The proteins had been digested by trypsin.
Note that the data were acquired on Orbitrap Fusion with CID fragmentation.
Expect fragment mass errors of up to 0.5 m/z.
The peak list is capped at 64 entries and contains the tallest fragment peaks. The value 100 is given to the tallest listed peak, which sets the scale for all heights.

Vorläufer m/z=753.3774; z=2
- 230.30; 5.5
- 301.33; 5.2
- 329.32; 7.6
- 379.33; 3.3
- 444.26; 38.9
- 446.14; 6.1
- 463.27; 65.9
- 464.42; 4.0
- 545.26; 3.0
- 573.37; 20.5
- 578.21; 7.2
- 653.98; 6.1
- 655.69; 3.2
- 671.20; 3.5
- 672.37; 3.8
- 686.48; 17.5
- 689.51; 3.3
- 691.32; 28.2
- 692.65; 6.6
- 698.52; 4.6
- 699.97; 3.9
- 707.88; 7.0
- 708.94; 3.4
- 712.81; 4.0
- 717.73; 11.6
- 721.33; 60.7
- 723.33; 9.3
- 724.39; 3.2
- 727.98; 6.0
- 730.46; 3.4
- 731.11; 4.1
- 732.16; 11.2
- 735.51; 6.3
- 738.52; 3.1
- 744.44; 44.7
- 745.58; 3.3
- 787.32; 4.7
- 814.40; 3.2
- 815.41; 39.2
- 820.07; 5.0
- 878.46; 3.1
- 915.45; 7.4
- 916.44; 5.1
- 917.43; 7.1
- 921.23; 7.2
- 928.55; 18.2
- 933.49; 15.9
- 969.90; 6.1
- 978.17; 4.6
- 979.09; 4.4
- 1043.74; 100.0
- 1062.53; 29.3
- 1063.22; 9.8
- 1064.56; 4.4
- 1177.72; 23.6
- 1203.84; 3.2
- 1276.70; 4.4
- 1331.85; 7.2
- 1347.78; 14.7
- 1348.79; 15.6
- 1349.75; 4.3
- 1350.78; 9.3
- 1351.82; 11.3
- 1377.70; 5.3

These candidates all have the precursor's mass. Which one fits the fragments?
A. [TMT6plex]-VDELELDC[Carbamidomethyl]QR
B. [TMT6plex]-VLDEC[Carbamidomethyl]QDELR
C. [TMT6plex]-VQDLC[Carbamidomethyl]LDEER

A, [TMT6plex]-VDELELDC[Carbamidomethyl]QR.

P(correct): 99%
Fragment ions: {"a1": 301.33, "b1": 329.32, "b2": 444.26, "y3-NH3": 446.14, "y3": 463.27, "y3 M+1": 464.42, "b3": 573.37, "y4": 578.21, "b4": 686.48, "y5": 691.32, "precursor-H2O 2+": 744.44, "b5": 815.41, "y7-H2O": 915.45, "b6": 928.55, "y7": 933.49, "b7": 1043.74, "y8": 1062.53, "y9": 1177.72}